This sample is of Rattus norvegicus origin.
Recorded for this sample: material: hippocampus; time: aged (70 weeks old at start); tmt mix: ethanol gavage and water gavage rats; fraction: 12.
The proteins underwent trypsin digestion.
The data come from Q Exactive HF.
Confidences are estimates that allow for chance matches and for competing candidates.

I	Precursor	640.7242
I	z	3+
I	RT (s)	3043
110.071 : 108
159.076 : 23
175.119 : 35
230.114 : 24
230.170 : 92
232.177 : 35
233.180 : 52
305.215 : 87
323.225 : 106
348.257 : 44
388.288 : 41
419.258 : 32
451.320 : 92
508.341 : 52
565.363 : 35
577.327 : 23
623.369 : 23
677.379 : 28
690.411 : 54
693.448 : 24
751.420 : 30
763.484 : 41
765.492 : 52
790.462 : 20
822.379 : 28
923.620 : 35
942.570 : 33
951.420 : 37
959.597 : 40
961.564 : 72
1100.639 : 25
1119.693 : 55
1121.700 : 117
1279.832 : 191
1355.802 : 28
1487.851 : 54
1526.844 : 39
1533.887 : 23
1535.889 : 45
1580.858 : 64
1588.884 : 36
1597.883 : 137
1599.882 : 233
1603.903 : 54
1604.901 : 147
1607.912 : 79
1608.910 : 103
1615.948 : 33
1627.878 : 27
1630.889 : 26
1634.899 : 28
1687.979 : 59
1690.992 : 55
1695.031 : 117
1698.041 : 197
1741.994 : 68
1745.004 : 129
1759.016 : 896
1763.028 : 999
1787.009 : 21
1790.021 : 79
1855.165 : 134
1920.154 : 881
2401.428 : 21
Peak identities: y1 +K(+304.21) 451.320 | y2 +G 508.341 | y3 +G 565.363 | y7 961.564 | b1 +(+304.21)-N 419.258 | b3 +AS 577.327 | b4 +L 690.411 | b6 +IR 959.597 | b10 1355.802 | y4-NH3 677.379 | y8-NH3 1100.639 | b6-NH3 942.570 | prec 1920.154 | cleaved tag 305.215
ID: (+304.21)-NASLIRPLGEGGK(+304.21), fairly high, 90%
Molecular formula: C72[13C]14H148N20[15N]4O24
Calculated mass: 1919.1449 Da
Precursor mass error: +3.0 ppm
Intensity explained: 22%
Bond coverage: 7 of 12
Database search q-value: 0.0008
Neutral mass: 1919.151 Da